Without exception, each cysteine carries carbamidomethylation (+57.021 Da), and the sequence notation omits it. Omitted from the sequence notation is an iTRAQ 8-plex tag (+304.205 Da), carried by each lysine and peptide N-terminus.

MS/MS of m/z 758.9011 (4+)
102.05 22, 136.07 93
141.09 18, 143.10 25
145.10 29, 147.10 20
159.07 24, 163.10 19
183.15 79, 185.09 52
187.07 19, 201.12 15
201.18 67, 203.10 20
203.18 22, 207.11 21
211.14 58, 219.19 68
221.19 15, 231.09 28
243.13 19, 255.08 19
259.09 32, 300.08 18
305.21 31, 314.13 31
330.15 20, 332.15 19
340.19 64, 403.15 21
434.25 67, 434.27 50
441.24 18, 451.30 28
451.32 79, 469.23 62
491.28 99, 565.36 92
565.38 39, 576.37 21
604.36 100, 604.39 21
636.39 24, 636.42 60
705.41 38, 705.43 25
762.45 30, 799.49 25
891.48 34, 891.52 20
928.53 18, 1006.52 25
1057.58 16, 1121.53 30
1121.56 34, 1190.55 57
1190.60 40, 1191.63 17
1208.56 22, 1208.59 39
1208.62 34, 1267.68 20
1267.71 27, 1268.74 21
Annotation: {"y1": 451.32, "y2": 565.36, "y3": 636.39, "y8": 1267.68, "b1": 434.25, "b2": 491.28, "b3": 604.36, "b4": 705.41, "b6": 891.48, "b8": 1121.53, "b9": 1208.56, "b9-18": 1190.55, "a3": 576.37, "TTE internal": 332.15, "EIP internal": 340.19, "TGED internal": 403.15, "TEIP internal": 441.24, "PLEE internal": 469.23}
Proposed peptide: EGITGEDDSLTTEIPLEEYANK (0.99)
Modified residues: only the fixed ones | Formula: C117[13C]14H210N30[15N]2O49 | Precursor mass error: +13.8 ppm | Explained intensity: 37% | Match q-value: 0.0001 | Neutral mass: 3031.575 Da | Stretches of unproven order: G5-E6, L10-I14, P15-Y19

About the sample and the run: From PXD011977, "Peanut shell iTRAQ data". Sampled organism(s): Arachis hypogaea. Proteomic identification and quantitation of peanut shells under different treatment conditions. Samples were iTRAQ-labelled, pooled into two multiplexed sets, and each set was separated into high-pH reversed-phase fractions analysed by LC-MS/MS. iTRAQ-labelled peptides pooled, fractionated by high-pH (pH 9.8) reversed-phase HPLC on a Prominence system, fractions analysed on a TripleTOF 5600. Sample details: run type: fraction series; material: shell; extract: high-pH reversed-phase peptide fraction; itraq channels: mixed treatment conditions. The proteins had been digested by trypsin. Instrument | TripleTOF 5600.